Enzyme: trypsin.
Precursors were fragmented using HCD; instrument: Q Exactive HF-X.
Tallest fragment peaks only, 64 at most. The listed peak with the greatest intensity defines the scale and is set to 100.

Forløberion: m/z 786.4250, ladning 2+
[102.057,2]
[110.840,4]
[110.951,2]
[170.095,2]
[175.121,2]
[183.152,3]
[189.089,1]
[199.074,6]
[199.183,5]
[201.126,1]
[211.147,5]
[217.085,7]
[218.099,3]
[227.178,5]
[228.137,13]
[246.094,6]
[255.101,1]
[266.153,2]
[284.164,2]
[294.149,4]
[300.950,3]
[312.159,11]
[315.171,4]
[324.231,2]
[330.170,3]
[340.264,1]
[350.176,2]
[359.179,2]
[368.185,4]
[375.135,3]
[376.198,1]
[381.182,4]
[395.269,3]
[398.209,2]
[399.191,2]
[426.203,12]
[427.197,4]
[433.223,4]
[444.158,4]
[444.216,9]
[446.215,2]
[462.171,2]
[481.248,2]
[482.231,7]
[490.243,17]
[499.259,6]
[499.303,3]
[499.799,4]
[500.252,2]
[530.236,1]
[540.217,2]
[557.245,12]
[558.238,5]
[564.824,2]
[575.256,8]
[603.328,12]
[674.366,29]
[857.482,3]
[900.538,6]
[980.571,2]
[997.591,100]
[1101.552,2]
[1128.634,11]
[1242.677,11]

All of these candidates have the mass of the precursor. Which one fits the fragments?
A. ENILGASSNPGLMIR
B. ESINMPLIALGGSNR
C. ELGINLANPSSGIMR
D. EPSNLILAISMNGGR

The answer is B. How many b and y ions match? 1 for A, 15 for B, 1 for C and 1 for D.

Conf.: 99%
Matched peaks:
  997.591 y10+
  674.366 y7+
  490.243 y5+
  228.137 internal IN
  426.203 b4-H2O+
  603.328 y6+
  557.245 b5-H2O+
  1242.677 y12+
  312.159 b3-H2O+
  1128.634 y11+
  444.216 b4+
  575.256 b5+
  217.085 b2+
  199.074 b2-H2O+
  900.538 y9+
  246.094 internal NM
  227.178 internal LI
  211.147 internal PL
  199.183 internal LI-CO
  315.171 internal SIN
  433.223 y4+
  330.170 b3+
  395.269 internal PLIA
  499.303 y10++
  218.099 internal NM-CO
  183.152 internal PL-CO
  324.231 internal PLI
  980.571 y10-NH3+
  175.121 y1+
  564.824 y11++
  102.057 a1+
  446.215 internal SINM
  359.179 internal INM
  376.198 y3+
  201.126 internal SI
  189.089 a2+